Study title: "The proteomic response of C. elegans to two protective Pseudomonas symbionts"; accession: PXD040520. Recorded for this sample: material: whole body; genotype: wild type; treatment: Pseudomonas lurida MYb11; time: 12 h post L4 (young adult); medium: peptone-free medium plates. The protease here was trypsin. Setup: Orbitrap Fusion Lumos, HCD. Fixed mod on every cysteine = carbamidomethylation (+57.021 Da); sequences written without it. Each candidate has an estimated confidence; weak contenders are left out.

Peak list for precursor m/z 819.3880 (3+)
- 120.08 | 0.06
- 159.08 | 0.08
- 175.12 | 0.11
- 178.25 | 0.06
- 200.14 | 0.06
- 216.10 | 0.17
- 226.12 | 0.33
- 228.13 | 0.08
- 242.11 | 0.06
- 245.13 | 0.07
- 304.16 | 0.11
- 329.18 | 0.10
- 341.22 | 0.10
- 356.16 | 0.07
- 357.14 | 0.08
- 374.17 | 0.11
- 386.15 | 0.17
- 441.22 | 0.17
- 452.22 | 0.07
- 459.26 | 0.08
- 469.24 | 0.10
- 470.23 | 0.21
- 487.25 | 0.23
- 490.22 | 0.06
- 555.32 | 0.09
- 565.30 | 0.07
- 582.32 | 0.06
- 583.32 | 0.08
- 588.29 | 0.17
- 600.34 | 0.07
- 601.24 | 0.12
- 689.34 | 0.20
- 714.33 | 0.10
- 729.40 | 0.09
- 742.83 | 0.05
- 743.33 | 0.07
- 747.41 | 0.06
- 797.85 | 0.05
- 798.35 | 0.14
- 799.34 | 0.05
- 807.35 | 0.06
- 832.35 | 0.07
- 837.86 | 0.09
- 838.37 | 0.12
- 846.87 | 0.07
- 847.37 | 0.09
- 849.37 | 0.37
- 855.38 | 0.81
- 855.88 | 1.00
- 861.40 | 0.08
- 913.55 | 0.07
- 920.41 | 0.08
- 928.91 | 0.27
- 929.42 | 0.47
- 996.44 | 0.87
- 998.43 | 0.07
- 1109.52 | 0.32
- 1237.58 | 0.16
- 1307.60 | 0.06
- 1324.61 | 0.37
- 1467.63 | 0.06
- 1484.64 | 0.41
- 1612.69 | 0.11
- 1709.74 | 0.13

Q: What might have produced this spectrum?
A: TGTNLLFPQCSQIFCTFHER
Confidence: 99%

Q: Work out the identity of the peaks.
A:
ion	m/z
Imm-F	120.08
b2	159.08
y1	175.12
internal NL-CO	200.14
internal TN	216.10
internal PQ	226.12
internal NL	228.13
b3-H2O	242.11
internal FP	245.13
y2	304.16
internal TNL	329.18
internal NLL	341.22
b4-H2O	356.16
b4-NH3	357.14
b4	374.17
internal PQC	386.15
y3	441.22
a5	459.26
b5-H2O	469.24
b5-NH3	470.23
b5	487.25
y7-NH3^2	490.22
b6-H2O	582.32
y4	588.29
b6	600.34
internal PQCSQ	601.24
y5	689.34
internal PQCSQI	714.33
b7-H2O	729.40
y11^2	742.83
y11^2 isotope	743.33
b7	747.41
y12-H2O^2	797.85
y12-NH3^2	798.35
y6-NH3	832.35
y13-NH3^2	846.87
y13-NH3^2 isotope	847.37
y6	849.37
y13^2	855.38
y13^2 isotope	855.88
y14-NH3^2	920.41
y14^2	928.91
y14^2 isotope	929.42
y7	996.44
y8	1109.52
y9	1237.58
y10-NH3	1307.60
y10	1324.61
y11-NH3	1467.63
y11	1484.64
y12	1612.69
y13	1709.74

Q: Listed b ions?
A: b2, b4, b5, b6 and b7.